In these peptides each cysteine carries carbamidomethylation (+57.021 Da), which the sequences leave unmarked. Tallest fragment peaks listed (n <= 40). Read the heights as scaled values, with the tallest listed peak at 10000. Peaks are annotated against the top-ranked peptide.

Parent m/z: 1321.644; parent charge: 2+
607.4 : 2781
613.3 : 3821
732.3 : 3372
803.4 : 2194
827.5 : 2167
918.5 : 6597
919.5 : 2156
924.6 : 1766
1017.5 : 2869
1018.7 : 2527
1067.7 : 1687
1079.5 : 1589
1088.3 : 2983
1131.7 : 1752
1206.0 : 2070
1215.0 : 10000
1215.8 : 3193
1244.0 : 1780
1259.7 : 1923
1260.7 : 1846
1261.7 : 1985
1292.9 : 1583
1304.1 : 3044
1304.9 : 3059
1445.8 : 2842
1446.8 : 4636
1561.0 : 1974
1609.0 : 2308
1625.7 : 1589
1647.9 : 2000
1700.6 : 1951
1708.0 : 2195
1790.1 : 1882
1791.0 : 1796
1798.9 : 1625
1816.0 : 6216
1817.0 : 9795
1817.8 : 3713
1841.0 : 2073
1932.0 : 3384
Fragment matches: b6-H2O = 607.4 | y7 = 732.3 | y8 = 803.4 | b8 = 827.5 | y9 = 918.5 | y9 isotope = 919.5 | b9 = 924.6 | y10 = 1017.5 | y23²⁺ = 1215.0 | y12 = 1259.7 | y12 isotope = 1260.7 | y13 = 1445.8 | y15 = 1647.9 | y17-NH3 = 1798.9 | y17 = 1816.0
ID: TLPLTVSDPASDWEIVDADGNAIDK
Probability: 90%
Competing matches: none
PTMs: none
Chemical formula: C115H180N28O43
Theoretical neutral mass: 2641.2759 Da
Share of listed intensity explained: 42%
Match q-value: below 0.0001
Precursor neutral mass: 2641.273 Da
Order not fixed by the main ion series: T1-L2, P3-D8, S11-D12, E14-I15, D19-K25

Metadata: Source organism: Cutibacterium granulosum DSM 20700. enzyme=trypsin. Fragmentation: CID; instrument: Orbitrap Fusion Lumos. Fragment masses are of low resolution, good to about 0.5 m/z.